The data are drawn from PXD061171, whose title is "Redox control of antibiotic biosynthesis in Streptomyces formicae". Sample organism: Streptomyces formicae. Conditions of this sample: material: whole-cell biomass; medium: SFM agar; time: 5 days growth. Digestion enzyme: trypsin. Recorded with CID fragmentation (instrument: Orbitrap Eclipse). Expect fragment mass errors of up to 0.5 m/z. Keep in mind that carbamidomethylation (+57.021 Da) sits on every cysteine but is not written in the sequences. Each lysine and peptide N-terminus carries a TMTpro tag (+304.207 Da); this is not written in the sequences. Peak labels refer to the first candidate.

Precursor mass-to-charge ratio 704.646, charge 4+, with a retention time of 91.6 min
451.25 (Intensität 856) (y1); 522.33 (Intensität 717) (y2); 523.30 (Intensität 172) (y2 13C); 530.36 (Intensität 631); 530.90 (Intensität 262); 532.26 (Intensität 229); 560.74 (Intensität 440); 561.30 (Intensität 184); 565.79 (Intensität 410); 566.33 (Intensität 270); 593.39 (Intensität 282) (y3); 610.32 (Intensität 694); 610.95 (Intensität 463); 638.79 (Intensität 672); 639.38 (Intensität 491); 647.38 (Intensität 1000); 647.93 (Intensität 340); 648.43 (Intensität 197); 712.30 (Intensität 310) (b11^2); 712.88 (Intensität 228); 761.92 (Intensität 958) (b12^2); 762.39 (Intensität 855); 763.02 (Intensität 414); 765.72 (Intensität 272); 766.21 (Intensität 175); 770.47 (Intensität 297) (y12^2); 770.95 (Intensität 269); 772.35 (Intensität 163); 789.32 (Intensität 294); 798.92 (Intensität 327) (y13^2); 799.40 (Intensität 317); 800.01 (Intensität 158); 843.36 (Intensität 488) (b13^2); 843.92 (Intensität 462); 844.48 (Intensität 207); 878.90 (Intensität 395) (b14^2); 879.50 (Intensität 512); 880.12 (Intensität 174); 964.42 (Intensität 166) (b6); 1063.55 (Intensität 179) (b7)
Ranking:
1. QGYDPVVGVGFVYAPAVQAAAK 0.90
PTMs: only the fixed ones | Calculated monoisotopic mass: 2814.5565 Da | Matched intensity: 32% | Cleavages seen: 11 of 21 | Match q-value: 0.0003 | Protein match: Nucleoside ABC transporter, periplasmic nucleoside-binding protein (KY5_5017, A0A291QF21) | Residues the ladder does not order: Q1-V6, G8-V9, P15-A19